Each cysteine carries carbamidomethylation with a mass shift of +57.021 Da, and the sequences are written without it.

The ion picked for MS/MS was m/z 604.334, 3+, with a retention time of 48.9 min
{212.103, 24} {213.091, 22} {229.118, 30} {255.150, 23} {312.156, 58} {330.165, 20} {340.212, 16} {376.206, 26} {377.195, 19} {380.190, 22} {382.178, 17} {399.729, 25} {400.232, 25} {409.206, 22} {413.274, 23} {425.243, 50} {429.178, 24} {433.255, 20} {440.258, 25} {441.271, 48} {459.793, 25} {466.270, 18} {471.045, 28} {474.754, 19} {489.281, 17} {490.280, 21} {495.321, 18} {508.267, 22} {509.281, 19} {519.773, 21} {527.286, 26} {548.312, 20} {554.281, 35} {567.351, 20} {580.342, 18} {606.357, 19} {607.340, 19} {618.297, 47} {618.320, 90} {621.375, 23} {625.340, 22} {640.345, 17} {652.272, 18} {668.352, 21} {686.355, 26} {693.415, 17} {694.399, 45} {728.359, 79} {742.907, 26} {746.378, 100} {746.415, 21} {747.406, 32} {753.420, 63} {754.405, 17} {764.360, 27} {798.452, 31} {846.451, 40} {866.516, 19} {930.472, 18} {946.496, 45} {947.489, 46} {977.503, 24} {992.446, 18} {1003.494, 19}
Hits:
- EVVIPDVITVQELSNR (prob. 90%)
Molecular formula: C79H135N21O27
Species: Caulobacter vibrioides
Neutral mass: 1809.980 Da
Order taken from the database: E1-V2, V3-I4, P5-I8, T9-V10, L13-R16
Peak annotations: 746.38 (y6), 618.32 (y5), 312.16 (int(PDV)), 441.27 (b4), 946.50 (y8), 229.12 (b2), 413.27 (a4), 330.17 (int(ELS)), 489.28 (y4)

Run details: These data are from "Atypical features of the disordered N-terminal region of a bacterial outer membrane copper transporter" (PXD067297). The biological source of the sample is Caulobacter vibrioides NA1000. Sample details: strain: NA1000; medium: PYE. The enzyme used for digestion was trypsin. What were the spectra measured on? timsTOF Pro.